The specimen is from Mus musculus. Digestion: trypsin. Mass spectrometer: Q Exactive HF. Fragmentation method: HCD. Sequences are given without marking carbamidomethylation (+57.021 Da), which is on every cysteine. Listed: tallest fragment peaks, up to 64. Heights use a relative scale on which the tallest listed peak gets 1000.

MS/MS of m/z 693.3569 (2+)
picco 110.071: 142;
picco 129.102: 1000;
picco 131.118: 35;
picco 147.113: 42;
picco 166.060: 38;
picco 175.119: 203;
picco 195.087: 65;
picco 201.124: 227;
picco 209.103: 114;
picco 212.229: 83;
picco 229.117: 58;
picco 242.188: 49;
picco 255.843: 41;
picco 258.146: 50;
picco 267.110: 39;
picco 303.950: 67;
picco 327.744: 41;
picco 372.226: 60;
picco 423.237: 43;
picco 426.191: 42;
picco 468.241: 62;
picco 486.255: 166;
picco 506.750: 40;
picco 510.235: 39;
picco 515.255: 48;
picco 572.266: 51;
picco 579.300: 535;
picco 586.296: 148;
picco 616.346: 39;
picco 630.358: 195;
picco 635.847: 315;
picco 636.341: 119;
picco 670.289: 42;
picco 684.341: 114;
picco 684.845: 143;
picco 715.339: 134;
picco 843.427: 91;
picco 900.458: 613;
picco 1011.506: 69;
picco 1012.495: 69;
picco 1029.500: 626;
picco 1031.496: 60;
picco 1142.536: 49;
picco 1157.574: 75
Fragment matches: y1 (175.119); a2 (201.124); b2 (229.117); int(LK) (242.188); int(KE) (258.146); y3 (423.237); b4-H2O (468.241); b4 (486.255); y8-NH3++ (506.750); y8++ (515.255); y9++ (579.300); y4 (586.296); y10++ (635.847); p-H2O++ (684.341); p-NH3++ (684.845); y5 (715.339); y6 (843.427); y7 (900.458); y8-H2O (1011.506); y8 (1029.500); y9 (1157.574)
Candidate: DLKEGKEYTFR [99%]
Intensity explained: 61% | Bonds covered: 9 of 10 | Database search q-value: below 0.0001 | Order not fixed by the main ion series: T9-F10